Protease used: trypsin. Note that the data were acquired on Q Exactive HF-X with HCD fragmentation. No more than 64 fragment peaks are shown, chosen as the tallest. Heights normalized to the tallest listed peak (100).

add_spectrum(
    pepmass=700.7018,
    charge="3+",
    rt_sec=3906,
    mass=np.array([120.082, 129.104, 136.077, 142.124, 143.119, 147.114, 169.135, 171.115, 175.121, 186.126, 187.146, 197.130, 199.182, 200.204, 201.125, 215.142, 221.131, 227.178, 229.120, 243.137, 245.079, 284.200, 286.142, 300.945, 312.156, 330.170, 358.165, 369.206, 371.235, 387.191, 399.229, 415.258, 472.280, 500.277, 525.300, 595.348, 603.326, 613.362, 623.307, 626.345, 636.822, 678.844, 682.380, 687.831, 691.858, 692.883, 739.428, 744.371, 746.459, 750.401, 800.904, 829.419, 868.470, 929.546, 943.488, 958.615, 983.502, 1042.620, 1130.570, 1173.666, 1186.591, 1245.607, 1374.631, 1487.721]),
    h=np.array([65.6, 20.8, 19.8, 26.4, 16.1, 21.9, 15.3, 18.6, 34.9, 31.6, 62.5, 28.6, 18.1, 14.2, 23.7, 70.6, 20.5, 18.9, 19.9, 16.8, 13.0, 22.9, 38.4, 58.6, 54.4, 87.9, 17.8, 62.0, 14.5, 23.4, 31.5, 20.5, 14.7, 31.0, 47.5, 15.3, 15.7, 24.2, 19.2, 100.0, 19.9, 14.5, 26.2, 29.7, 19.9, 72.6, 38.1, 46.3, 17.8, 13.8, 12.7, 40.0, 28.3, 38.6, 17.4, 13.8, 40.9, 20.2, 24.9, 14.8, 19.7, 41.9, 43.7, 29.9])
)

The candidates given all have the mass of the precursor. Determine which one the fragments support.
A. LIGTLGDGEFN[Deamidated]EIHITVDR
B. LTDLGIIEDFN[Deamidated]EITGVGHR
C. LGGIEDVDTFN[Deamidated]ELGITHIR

Final answer: B, LTDLGIIEDFN[Deamidated]EITGVGHR.

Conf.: 99%
Matched peaks:
m/z 175.121: y1
m/z 369.206: y3
m/z 525.300: y5
m/z 626.345: y6
m/z 739.428: y7
m/z 868.470: y8
m/z 983.502: y9
m/z 1130.570: y10
m/z 1245.607: y11
m/z 623.307: y11^2
m/z 1374.631: y12
m/z 687.831: y12^2
m/z 1487.721: y13
m/z 744.371: y13^2
m/z 800.904: y14^2
m/z 829.419: y15^2
m/z 943.488: y17^2
m/z 215.142: b2
m/z 330.170: b3
m/z 500.277: b5
m/z 613.362: b6
m/z 197.130: b2-18
m/z 312.156: b3-18
m/z 595.348: b6-18
m/z 187.146: a2
m/z 472.280: a5
m/z 143.119: internal LG-28
m/z 171.115: internal LG
m/z 199.182: internal II-28
m/z 201.125: internal DL-28
m/z 227.178: internal II
m/z 229.120: internal DL
m/z 243.137: internal IE
m/z 245.079: internal ED
m/z 284.200: internal LGI
m/z 286.142: internal DLG
m/z 358.165: internal IED
m/z 371.235: internal ITGV
m/z 387.191: internal TDLG
m/z 399.229: internal DLGI
m/z 120.082: immonium F